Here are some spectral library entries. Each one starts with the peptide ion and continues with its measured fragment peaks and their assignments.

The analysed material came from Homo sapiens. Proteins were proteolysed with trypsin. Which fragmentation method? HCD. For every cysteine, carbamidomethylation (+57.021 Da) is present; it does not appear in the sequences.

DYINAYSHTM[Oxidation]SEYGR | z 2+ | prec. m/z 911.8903
110.072 28 imm. H
129.102 9
135.852 7
136.076 14 imm. Y
139.251 6
171.685 7
175.119 16 y1
186.088 9 internal NA
228.135 14 internal IN
232.141 16 y2
251.103 76 a2
279.098 98 b2
284.524 7
299.171 10 internal INA
392.181 10 b3
395.204 12 y3
498.711 10 y8++
506.226 13 b4
525.263 13
577.264 48 b5
611.278 8 y5
623.763 11 y10++
627.284 10 y11-CH4SO++
659.280 30 y11++
684.304 10 y12-CH4SO++
694.315 8 y6-CH4SO
715.370 10
716.302 15 y12++
716.803 27
789.039 8
789.313 7
795.365 32 y7-CH4SO
815.400 10
854.880 10
859.362 45 y7
871.379 11
879.888 100 precursor-CH4SO++
902.884 11 precursor-H2O++
903.379 15 precursor-NH3++
932.422 34 y8-CH4SO
996.423 16 y8
1005.550 8
1019.453 67 y9-CH4SO
1083.455 55 y9
1182.517 48 y10-CH4SO
1246.518 45 y10
1253.554 26 y11-CH4SO
1317.547 10 y11
1318.560 10 y11 13C
1367.594 11 y12-CH4SO
1431.599 17 y12
Estimated probability: 99%

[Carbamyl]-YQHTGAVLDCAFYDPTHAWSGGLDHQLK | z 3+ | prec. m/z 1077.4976
101.071 10 imm. Q
105.405 9
110.071 100 imm. H
120.081 32 imm. F
128.598 9
128.991 8
134.386 8
136.075 20 imm. Y
140.129 8
163.436 7
166.753 17
190.312 7
191.301 7
207.077 10 b1
207.177 8
209.541 8
239.114 22 internal HT
242.152 11 internal QL
266.125 9 internal QH
267.156 8
268.100 7
292.130 16
292.580 8
349.132 7
369.139 8
374.464 7
388.255 14 y3
400.984 8
429.087 12
429.188 18
444.197 12 a3
472.194 51 b3
474.205 7
525.314 65 y4
529.212 9
530.235 12
573.240 38 b4
577.293 7
586.876 8
630.263 13 b5
701.301 32 b6
747.570 8
757.363 10
773.891 19 y14++
800.368 28 b7
802.542 8
821.419 8
867.469 20 y8
896.093 8
926.257 7
942.496 9
954.501 26 y9
1028.484 16 b9
1056.921 11
1059.462 8
1114.823 8
1140.577 36 y10
1211.608 27 y11
1231.157 9
1259.569 11
1295.364 8
1312.729 9
1350.568 12
1517.209 8
1546.777 13 y14
Estimated probability: 99%